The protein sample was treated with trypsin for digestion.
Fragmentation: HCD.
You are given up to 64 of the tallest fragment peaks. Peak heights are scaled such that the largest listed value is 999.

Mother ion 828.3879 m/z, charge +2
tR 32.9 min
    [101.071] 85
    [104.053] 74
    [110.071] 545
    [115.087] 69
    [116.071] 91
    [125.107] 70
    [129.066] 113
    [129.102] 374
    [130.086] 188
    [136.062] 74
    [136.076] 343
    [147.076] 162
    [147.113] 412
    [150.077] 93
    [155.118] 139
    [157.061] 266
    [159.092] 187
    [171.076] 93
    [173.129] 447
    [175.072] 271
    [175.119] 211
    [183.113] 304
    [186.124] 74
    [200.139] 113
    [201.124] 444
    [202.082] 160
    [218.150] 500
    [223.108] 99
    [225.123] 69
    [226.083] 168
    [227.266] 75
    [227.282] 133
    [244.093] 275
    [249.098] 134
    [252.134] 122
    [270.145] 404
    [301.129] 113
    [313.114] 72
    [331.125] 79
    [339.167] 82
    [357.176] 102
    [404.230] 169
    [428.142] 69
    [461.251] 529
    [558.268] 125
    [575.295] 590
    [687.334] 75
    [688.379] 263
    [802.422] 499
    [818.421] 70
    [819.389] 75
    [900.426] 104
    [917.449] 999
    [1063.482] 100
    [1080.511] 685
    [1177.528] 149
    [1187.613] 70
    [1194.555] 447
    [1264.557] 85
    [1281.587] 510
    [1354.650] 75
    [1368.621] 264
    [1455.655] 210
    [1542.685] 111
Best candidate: LSSSSNYDNLNGWAK [almost certain, 99%]
Chemical formula: C71H106N20O26; Monoisotopic mass: 1654.7587 Da; Mass error: +1.5 ppm; Matched intensity: 73%; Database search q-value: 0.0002; Measured neutral mass: 1654.761 Da; Termini: one end was not made by the enzyme
Identified fragments:
mz,ion
129.10,y1-H2O
130.09,y1-NH3
136.08,imm Y
147.08,int(SS-CO)
147.11,y1
157.06,int(SS-H2O)
159.09,imm W
173.13,a2
175.07,int(SS)
183.11,b2-H2O
200.14,y2-H2O
201.12,b2
202.08,int(SN)
218.15,y2
270.15,b3-H2O
357.18,b4-H2O
404.23,y3
461.25,y4
558.27,y5-NH3
575.30,y5
688.38,y6
802.42,y7
819.39,precursor-H2O++
900.43,y8-NH3
917.45,y8
1080.51,y9
1194.56,y10
1264.56,y11-NH3
1281.59,y11
1368.62,y12
1455.66,y13
1542.69,y14